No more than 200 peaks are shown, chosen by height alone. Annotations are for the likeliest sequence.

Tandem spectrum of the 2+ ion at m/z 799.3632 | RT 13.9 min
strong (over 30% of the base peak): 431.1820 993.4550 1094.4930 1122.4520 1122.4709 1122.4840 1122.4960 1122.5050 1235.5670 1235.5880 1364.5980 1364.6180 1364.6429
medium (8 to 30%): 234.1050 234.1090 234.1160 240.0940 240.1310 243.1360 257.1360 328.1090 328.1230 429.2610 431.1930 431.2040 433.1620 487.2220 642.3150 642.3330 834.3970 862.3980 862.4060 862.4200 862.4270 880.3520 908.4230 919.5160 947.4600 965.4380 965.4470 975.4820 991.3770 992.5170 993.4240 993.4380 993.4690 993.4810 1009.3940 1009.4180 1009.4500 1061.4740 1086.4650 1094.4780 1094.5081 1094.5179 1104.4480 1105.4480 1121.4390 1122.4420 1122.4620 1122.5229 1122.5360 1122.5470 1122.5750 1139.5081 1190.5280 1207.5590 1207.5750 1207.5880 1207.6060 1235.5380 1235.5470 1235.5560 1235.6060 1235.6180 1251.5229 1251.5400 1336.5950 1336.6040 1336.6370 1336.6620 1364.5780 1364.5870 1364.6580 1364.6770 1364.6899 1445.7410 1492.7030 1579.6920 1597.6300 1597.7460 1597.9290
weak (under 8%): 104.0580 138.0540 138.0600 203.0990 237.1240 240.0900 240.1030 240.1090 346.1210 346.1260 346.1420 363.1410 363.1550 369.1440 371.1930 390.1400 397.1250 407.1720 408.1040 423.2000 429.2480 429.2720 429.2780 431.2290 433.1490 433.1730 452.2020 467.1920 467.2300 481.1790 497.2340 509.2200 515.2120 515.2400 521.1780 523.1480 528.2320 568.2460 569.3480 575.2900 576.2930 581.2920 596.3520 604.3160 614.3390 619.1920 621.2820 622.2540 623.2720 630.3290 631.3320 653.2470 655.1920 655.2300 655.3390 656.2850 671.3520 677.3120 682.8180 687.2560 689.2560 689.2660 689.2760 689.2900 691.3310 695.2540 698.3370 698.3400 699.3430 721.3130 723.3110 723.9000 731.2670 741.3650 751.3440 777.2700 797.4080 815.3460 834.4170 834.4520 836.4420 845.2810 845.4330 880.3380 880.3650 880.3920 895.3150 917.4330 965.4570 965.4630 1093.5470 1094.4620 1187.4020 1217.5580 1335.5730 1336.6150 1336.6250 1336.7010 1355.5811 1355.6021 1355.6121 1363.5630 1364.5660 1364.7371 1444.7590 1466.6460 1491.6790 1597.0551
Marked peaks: 234.1090 y2 +QS, 363.1550 y3 +E, 1355.5811 y11, 243.1360 b2 +LE, 642.3150 b5 +ENR, 862.4060 b7 +GY, 993.4380 b8 +M, 497.2340 b8++, 1122.4840 b9 +E, 1235.5670 b10 +I, 1364.6180 b11 +E, 682.8180 b11++, 1492.7030 b12 +Q, 346.1260 y3-NH3, 1094.4930 y9-H2O, 1466.6460 y12-H2O, 423.2000 b7-NH3++, 1217.5580 b10-H2O, 834.4170 a7, 965.4470 a8, 1207.5750 a10, 1336.6250 a11
Candidate: LEENRGYMEIEQS
Certainty: fairly high, 90%
Elemental formula: C66H104N18O26S
Monoisotopic mass: 1596.7090 Da
Mass error: +1.8 ppm
Matched intensity: 15%
Backbone bonds with an ion: 8 of 12
Species: Homo sapiens
Measured neutral mass: 1596.712 Da
Residues the ladder does not order: L1-E2, E3-R5, G6-Y7

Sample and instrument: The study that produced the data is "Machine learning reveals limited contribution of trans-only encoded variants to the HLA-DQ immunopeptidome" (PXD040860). The origin of the sample is Homo sapiens. The peptides went into the measurement without being digested by a protease. MS/MS acquired on TripleTOF 5600.